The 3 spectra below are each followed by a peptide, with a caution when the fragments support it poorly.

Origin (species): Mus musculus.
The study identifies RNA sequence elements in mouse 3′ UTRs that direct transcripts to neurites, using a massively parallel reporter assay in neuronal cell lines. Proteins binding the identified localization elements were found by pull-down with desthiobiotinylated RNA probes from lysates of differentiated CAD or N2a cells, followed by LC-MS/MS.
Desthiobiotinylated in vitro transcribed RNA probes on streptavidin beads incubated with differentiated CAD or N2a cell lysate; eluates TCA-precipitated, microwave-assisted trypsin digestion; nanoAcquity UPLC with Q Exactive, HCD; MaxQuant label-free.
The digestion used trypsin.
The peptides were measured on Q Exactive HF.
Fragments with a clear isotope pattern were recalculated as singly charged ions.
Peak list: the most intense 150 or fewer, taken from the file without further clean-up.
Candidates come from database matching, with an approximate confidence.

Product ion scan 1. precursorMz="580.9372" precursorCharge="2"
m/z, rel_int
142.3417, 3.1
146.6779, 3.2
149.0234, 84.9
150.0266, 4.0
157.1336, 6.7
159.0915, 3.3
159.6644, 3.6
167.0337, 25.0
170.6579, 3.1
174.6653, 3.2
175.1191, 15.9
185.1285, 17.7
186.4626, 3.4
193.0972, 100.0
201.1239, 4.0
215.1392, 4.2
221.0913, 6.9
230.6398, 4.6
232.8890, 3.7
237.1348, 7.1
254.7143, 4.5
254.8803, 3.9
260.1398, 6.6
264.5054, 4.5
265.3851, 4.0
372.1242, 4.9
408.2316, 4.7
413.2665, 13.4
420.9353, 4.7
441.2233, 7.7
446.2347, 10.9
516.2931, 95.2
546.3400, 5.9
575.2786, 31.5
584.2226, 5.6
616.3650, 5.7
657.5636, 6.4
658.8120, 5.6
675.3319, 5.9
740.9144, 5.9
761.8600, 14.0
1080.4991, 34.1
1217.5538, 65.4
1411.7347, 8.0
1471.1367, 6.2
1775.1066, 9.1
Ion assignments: none made
Putative peptide: no reliable match

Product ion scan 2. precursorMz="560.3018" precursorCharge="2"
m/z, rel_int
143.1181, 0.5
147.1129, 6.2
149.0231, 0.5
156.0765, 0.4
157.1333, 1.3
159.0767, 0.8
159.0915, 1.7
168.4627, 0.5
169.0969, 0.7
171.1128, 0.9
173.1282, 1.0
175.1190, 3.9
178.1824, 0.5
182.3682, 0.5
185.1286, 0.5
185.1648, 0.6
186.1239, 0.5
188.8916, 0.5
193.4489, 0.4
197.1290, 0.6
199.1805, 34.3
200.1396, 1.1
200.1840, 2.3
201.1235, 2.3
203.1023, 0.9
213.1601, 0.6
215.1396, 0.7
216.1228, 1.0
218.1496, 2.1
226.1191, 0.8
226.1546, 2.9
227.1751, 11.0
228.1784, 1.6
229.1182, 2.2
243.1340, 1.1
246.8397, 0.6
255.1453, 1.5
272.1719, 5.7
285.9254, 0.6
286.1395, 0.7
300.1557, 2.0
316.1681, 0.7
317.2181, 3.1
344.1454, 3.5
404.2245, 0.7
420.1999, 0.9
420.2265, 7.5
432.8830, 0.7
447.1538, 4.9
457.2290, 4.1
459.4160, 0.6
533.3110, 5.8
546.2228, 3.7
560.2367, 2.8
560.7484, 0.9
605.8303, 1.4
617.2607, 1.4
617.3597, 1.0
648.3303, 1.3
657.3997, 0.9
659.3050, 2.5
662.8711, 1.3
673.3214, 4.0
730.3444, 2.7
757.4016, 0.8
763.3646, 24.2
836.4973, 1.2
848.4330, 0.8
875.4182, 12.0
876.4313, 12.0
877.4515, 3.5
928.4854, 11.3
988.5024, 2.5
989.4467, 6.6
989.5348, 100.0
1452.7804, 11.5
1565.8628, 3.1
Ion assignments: none made
Putative peptide: no peptide assigned

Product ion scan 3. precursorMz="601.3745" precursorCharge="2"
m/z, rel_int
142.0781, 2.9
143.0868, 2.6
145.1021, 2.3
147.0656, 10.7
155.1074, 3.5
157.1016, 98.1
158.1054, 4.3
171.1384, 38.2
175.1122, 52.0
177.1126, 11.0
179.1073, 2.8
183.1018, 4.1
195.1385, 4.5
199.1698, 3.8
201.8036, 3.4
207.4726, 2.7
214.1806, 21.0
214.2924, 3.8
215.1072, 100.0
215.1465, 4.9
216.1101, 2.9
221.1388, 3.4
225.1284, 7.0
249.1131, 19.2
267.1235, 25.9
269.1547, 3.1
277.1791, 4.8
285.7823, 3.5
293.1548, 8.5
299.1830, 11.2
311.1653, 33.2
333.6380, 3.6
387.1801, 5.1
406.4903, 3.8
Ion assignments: none made
Putative peptide: no confident match